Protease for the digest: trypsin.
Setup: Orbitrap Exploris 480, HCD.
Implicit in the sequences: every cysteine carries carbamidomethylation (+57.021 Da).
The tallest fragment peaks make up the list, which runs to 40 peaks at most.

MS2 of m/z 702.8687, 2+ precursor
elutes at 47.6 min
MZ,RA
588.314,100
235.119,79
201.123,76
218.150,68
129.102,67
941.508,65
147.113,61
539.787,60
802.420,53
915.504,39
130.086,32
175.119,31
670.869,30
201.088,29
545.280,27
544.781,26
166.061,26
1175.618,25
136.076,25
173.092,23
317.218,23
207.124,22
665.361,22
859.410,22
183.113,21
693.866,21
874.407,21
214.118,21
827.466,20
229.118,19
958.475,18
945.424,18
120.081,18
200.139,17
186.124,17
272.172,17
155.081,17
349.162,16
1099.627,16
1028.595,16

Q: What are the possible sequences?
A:
- TGM[Oxidation]ALLHTLFER, high

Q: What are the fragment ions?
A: 120.081 [Imm-F] | 175.119 [y1] | 665.361 [y5] | 670.869 [precursor-CH4SO++] | 693.866 [precursor-H2O++] | 802.420 [y6] | 915.504 [y7] | 1028.595 [y8] | 1099.627 [y9]

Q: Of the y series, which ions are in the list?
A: y1, y5, y6, y7, y8 and y9.

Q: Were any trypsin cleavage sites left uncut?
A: No.

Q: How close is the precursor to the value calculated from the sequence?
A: Theoretical m/z 702.8688; mass error -0.2 ppm.